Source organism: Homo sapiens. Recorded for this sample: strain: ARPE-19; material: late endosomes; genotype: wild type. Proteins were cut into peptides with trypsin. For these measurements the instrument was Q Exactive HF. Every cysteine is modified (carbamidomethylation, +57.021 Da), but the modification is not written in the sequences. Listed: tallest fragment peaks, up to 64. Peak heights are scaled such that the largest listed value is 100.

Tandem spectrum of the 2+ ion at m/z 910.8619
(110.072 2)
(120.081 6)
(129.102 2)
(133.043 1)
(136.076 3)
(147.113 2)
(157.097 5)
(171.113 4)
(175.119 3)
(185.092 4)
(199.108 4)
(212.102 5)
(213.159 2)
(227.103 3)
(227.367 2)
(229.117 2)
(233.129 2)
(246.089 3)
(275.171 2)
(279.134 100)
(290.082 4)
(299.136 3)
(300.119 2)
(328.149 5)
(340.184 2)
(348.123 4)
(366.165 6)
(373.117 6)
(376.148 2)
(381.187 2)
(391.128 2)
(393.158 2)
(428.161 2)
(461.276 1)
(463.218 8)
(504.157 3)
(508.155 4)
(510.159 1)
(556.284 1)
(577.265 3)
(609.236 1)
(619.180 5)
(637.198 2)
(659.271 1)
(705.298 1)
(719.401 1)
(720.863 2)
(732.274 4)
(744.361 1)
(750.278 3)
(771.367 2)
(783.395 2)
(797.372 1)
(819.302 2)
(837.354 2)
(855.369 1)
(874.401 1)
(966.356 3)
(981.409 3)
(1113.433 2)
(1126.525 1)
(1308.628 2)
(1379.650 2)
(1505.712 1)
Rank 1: ECTMDLSEFMNPSPY [0.99]
PTMs: only the fixed ones; Share of listed intensity explained: 74%; Bond coverage: 10 of 14; From protein: H(+)/Cl(-) exchange transporter 7 (CLCN7, P51798); Neutral mass: 1819.709 Da; Peptide ends: one end was not made by the enzyme
Matched peaks: y2+ = 279.134, y3+ = 366.165, y4+ = 463.218, y5+ = 577.265, y7+ = 855.369, b2+ = 290.082, b3+ = 391.128, b5+ = 637.198, b6+ = 750.278, b8+ = 966.356, b9+ = 1113.433, y7-H2O+ = 837.354, b3-H2O+ = 373.117, b4-H2O+ = 504.157, b5-H2O+ = 619.180, b6-H2O+ = 732.274, b7-H2O+ = 819.302, internal-PS-CO = 157.097, internal-PS = 185.092, internal-NP = 212.102, internal-DL = 229.117, internal-MN = 246.089, internal-NPS = 299.136, internal-TMD = 348.123, internal-FMN = 393.158, internal-CTMD = 508.155, immonium F = 120.081, immonium C(cam) = 133.043, immonium Y = 136.076